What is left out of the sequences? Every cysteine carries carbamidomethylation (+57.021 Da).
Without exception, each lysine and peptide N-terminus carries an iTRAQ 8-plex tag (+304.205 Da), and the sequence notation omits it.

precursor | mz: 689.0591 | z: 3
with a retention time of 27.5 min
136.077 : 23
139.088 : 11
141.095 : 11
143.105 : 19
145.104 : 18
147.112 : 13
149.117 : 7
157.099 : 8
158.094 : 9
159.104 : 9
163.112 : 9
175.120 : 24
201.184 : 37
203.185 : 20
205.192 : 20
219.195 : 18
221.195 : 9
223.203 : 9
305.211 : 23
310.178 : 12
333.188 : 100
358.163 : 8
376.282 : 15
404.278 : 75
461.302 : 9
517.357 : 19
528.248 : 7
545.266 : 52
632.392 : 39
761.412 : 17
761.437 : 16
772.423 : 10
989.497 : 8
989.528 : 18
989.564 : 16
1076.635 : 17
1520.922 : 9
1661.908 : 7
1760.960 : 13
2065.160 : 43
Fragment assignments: 175.120 = y1 +R, 333.188 = y3 +GT, 545.266 = y5 +PD, 1076.635 = y7 +VK, 1661.908 = y12, 404.278 = b1 +V, 517.357 = b2 +I, 632.392 = b3 +D, 761.437 = b4 +E, 989.528 = b6 +LD, 1520.922 = b8 +VK, 158.094 = y1-NH3, 528.248 = y5-NH3, 376.282 = a1, 358.163 = int. IDE, 305.211 = intact tag
Putative IDs: {"VIDELDVKPDGTR": 0.99}
Molecular formula: C76[13C]14H153N23[15N]2O29 | Source protein: Collagen type VI alpha 3 chain (COL6A3, A0ABI7X184) | Species: Felis catus | Precursor neutral mass: 2064.155 Da

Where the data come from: The sample material stems from Felis catus. Sample details: time: 7 days post-infection. Digest: trypsin. Instrument: TripleTOF 5600.